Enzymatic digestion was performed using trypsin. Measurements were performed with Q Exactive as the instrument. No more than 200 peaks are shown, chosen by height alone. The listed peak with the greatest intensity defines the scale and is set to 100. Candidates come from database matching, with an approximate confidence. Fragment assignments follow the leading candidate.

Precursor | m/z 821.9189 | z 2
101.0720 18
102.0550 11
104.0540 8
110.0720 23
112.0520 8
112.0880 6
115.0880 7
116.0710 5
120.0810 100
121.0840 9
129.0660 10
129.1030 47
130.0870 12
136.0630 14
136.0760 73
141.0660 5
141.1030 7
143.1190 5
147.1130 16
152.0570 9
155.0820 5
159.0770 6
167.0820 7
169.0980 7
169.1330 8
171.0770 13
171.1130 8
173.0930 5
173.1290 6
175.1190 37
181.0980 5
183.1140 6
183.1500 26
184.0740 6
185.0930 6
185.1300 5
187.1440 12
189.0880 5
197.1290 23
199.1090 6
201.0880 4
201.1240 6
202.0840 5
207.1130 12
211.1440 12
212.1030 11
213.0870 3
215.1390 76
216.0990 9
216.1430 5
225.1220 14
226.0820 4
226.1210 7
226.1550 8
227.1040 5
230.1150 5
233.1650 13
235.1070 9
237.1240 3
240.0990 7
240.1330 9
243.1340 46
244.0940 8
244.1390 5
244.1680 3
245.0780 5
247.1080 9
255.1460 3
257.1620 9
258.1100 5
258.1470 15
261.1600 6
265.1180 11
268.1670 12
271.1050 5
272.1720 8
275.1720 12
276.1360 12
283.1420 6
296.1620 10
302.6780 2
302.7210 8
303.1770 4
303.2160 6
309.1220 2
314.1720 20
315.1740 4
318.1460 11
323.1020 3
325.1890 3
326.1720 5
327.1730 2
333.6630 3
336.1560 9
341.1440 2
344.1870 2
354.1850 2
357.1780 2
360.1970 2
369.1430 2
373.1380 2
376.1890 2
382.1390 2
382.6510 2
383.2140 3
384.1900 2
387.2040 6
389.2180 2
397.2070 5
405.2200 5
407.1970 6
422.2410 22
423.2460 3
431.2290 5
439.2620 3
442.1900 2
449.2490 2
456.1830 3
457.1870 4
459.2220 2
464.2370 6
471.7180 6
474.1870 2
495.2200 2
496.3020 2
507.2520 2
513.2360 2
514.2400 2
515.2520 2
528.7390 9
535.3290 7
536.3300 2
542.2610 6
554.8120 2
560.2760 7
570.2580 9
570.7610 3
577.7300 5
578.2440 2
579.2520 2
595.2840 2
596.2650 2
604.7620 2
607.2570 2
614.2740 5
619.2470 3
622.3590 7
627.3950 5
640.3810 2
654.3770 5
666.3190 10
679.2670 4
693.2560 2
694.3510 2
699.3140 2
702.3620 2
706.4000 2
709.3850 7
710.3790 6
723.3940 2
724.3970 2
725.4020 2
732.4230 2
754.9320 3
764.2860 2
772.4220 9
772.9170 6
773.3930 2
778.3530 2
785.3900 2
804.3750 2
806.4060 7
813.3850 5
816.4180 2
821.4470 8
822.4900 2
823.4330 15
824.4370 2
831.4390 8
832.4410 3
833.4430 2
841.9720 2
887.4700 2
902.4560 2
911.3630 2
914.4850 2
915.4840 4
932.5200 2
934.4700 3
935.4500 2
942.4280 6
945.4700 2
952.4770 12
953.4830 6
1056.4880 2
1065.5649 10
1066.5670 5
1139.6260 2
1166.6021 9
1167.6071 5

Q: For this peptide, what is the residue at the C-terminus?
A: Lysine (K)

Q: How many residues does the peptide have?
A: 14 residues.

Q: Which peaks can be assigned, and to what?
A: 120.0810 imm. F, 215.1390 a2, 136.0760 imm. Y, 129.1030 y1-H2O, 243.1340 b2, 422.2410 y3, 314.1720 b3, 101.0720 imm. Q, 147.1130 y1, 258.1470 y2-NH3, 225.1220 b2-H2O, 233.1650 internal LF-CO, 207.1130 internal AY-CO, 952.4770 y8, 276.1360 internal FQ, 130.0870 y1-NH3, 275.1720 y2, 318.1460 internal AYT-H2O, 102.0550 a1, 265.1180 internal YT, 296.1620 b3-H2O, 1065.5649 y9, 247.1080 internal YT-H2O, 216.0990 internal EN-CO, 257.1620 y2-H2O, 121.0840 imm. F 13C, 336.1560 internal AYT, 235.1070 internal AY, 1166.6021 y10, 244.0940 internal EN, 560.2760 b5-H2O, 709.3850 y6, 535.3290 y4, 622.3590 y5, 806.4060 y7-NH3, 201.1240 internal SL, 953.4830 y8 13C, 184.0740 internal NS-H2O, 183.1140 internal SL-H2O, 173.1290 internal SL-CO, 261.1600 internal LF, 185.1300 internal LA, 1066.5670 y9 13C, 244.1390 b2 13C, 216.1430 a2 13C, 1167.6071 y10 13C, 405.2200 y3-NH3, 202.0840 internal NS, 315.1740 b3 13C, 226.0820 internal EN-H2O, 237.1240 internal YT-CO, 423.2460 y3 13C, 459.2220 b4-H2O, 357.1780 internal LEN, 935.4500 y8-NH3, 389.2180 internal LFQ, 536.3300 y4 13C

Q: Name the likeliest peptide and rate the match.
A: ELAYTLENSSLFQK, probability 99%

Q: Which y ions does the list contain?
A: y1, y2, y3, y4, y5, y6, y8, y9 and y10.